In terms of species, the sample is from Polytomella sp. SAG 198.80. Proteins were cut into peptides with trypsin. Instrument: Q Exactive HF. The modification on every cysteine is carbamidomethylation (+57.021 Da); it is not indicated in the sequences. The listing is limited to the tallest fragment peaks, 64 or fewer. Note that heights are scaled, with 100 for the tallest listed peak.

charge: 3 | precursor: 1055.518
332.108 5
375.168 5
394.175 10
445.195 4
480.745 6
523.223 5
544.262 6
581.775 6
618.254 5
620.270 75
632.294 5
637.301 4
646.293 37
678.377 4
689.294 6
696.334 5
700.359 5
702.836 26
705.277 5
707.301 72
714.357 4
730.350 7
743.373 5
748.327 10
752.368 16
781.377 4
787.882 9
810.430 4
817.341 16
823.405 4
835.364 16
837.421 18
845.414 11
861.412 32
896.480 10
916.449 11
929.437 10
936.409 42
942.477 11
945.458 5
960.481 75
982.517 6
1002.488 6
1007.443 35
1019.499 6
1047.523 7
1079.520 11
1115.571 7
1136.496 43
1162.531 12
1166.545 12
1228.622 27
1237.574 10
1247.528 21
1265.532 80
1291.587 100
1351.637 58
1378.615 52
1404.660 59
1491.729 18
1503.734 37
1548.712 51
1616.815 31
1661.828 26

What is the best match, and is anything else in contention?
KAM[+15.9949]ESGQLVSDEIVIGLIEEATQSPECSK - 99%

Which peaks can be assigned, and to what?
{"b12+": 1291.587, "y11+": 1265.532, "b9+": 960.481, "b6+": 620.270, "y6+": 707.301, "b13+": 1404.660, "y12+": 1378.615, "y14+": 1548.712, "y10+": 1136.496, "y8+": 936.409, "b14+": 1503.734, "b12++": 646.293, "y9+": 1007.443, "b8+": 861.412, "b15+": 1616.815, "b13++": 702.836, "y11-H2O+": 1247.528, "b16++": 837.421, "b14++": 752.368, "y7+": 835.364, "y7-H2O+": 817.341, "b11+": 1162.531, "b9-H2O+": 942.477, "b7+": 748.327, "b9-CH4SO+": 896.480, "y3+": 394.175, "b10+": 1047.523, "b9++": 480.745, "y6-H2O+": 689.294, "b11++": 581.775, "int(SDE)": 332.108, "y4+": 523.223, "b14-H2O++": 743.373, "int(SDEI)": 445.195}

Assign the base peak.
The identity of the m/z 1291.587 peak is b12+: the first 12 residues (KAMESGQLVSDE), charge 1+.

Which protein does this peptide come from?
adenylate kinase (PPAR00522_LOCUS13274, A0A7S0V1Q0, Polytomella parva), residues 79 to 107.